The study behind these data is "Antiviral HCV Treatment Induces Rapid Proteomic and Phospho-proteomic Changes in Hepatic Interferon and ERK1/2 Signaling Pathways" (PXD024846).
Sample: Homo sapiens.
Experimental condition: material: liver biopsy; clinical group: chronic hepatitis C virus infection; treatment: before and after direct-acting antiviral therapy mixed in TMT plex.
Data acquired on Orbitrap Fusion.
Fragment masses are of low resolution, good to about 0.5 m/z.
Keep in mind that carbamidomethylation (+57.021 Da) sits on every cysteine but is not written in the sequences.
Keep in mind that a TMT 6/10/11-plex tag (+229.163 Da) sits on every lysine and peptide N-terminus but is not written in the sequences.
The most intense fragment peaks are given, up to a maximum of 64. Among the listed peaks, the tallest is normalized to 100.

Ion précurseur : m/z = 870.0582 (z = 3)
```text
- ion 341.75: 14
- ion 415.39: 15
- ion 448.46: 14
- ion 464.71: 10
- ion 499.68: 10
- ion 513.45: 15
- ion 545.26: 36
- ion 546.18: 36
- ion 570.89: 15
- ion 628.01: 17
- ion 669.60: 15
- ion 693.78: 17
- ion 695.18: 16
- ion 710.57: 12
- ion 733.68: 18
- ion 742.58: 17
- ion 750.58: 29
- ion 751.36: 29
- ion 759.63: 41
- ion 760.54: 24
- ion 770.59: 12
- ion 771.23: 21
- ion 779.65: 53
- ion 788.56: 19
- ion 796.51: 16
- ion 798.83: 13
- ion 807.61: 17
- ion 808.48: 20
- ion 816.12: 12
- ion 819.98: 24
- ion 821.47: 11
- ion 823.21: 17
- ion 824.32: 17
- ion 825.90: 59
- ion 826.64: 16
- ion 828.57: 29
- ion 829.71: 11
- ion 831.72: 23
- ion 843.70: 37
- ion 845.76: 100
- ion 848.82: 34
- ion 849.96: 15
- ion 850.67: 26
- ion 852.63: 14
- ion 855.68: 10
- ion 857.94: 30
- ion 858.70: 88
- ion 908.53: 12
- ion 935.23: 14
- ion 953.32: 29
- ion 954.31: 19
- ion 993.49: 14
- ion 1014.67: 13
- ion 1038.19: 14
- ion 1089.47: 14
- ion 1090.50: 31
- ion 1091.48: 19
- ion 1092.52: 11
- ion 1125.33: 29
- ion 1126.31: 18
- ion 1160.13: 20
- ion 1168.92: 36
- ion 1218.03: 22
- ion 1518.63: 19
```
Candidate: IRNS[Phospho]FVNNTQGDEENGFSDR [0.99]
PTMs: phosphorylation on S4; Precursor mass error: -1.0 ppm; Protein's organism: Homo sapiens
Fragment annotation: y6 (695.18); y8 +EE (953.32); y10 +GD (1125.33); b7(2+) (570.89); b8(2+) +N (628.01); b10(2+) +TQ (742.58); b11(2+) +G (771.23); b12(2+) +D (828.57); b15(2+) +EEN (1014.67); b18(2+) +GFS (1160.13); b4-H3PO4(2+) (341.75); b5-H3PO4(2+) (415.39); b12-H3PO4(2+) (779.65); b13-H3PO4(2+) (843.70); b14-H3PO4(2+) (908.53); b19-H3PO4(2+) (1168.92); b6-H3PO4(2+) or b5(2+) (464.71); y8 iso1 (954.31); y10 iso1 (1126.31)